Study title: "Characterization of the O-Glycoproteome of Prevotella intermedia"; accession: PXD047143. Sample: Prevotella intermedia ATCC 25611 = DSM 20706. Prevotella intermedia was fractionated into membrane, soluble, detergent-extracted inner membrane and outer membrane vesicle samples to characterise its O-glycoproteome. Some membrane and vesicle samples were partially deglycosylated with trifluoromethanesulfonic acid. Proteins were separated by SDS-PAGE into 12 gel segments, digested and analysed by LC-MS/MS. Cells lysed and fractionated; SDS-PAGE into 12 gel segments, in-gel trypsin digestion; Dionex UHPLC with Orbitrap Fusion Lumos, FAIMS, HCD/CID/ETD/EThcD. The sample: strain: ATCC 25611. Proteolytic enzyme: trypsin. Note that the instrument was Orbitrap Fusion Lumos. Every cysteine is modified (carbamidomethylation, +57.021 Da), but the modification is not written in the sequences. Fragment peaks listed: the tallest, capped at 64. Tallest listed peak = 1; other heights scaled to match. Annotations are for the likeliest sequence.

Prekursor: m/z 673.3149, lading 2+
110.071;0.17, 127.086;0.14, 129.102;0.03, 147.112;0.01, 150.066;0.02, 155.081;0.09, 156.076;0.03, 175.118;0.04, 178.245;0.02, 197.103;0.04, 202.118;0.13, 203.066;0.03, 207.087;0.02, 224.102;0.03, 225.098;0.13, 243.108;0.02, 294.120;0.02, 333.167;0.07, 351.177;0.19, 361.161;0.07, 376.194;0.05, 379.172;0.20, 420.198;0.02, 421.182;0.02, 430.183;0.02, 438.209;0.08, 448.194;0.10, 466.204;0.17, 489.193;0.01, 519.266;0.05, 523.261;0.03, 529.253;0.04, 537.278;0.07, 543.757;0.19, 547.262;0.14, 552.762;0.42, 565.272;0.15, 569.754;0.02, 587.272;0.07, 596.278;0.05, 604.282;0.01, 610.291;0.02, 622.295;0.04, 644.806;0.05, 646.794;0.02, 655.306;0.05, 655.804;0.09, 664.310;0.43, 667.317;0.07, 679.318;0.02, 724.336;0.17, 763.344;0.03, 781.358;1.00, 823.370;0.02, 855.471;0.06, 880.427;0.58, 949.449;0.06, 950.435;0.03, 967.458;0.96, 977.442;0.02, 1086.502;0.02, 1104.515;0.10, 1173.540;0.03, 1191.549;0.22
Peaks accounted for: y1+ = 175.118, y4+ = 376.194, y5+ = 523.261, y6+ = 610.291, y7+ = 667.317, y8+ = 724.336, y9+ = 781.358, y10+ = 880.427, y11+ = 967.458, y12+ = 1104.515, y12++ = 552.762, y13+ = 1191.549, y13++ = 596.278, y14++ = 644.806, b2+ = 155.081, b4+ = 379.172, b5+ = 466.204, b6+ = 565.272, b7+ = 622.295, b8+ = 679.318, b10+ = 823.370, y9-H2O+ = 763.344, y11-H2O+ = 949.449, y11-NH3+ = 950.435, y12-H2O+ = 1086.502, y12-H2O++ = 543.757, y13-H2O+ = 1173.540, y13-H2O++ = 587.272, b3-H2O+ = 224.102, b4-H2O+ = 361.161, b5-H2O+ = 448.194, b6-H2O+ = 547.262, b7-H2O+ = 604.282, a2+ = 127.086, a4+ = 351.177, a5+ = 438.209, a6+ = 537.278, precursor-H2O++ = 664.310, internal SH-CO = 197.103, internal SH-H2O = 207.087, internal SH = 225.098, H immonium = 110.071
Best hit: GPSHSVGGGSFGGSR
Conf.: 0.99
Other possibilities: none
Elemental formula: C55H84N20O20
Calculated mass: 1344.6171 Da
Precursor error: -1.4 ppm
Intensity explained: 89%
Bonds covered: 12 of 14
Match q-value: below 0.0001